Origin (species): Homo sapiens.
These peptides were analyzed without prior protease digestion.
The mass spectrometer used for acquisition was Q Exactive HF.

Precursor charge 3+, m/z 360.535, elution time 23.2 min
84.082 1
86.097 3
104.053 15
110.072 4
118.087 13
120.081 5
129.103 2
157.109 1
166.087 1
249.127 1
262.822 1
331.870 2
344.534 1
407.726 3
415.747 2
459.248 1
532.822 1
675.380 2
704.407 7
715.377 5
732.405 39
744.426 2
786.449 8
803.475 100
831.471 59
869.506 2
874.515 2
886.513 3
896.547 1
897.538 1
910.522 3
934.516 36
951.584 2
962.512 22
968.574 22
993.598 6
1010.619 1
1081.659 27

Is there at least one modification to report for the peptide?
No, none.

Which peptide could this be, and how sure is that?
RPRHQGVMV [99%]

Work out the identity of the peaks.
803.475 → a7
831.471 → b7
732.405 → b6
934.516 → a8
962.512 → b8
104.053 → Imm-M
118.087 → y1
704.407 → a6
715.377 → b6-NH3
110.072 → Imm-H
407.726 → b7-NH3²⁺
675.380 → b5
249.127 → y2

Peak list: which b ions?
b5, b6, b7 and b8.

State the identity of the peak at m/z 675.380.
It is b5 at m/z 675.380: the first 5 residues (RPRHQ), charge 1+.